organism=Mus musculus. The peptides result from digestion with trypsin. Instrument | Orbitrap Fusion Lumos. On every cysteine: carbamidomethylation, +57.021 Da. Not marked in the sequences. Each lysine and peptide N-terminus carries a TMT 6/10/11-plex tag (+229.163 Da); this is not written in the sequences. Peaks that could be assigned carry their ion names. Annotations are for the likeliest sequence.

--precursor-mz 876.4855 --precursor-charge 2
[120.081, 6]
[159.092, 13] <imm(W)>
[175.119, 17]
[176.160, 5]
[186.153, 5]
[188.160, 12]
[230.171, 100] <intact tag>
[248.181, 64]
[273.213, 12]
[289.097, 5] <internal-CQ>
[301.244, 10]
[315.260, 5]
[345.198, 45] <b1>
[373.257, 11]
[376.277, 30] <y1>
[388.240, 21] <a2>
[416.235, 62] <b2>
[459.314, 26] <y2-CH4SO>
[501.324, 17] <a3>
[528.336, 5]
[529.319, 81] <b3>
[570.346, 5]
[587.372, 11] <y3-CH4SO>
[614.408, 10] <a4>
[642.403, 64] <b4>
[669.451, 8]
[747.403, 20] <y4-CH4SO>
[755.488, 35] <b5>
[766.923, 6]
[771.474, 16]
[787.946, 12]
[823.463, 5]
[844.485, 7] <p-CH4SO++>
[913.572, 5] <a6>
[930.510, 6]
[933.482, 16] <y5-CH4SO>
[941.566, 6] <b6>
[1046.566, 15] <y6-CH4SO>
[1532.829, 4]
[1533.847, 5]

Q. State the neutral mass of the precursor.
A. 1750.956 Da; that is (m/z − 1.00728) times 2.

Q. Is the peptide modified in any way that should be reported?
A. Yes, record oxidation on M9.

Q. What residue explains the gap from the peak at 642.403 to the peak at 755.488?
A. The gap amounts to 113.085; the matching residue is leucine or isoleucine (L/I) at residue mass 113.084.

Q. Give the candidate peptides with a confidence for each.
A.
1. DALLLWCQM[Oxidation]K [0.99]

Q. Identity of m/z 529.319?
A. You are looking at b3 at m/z 529.319, which corresponds to the first 3 residues (DAL), charge 1+.

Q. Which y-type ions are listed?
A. y1.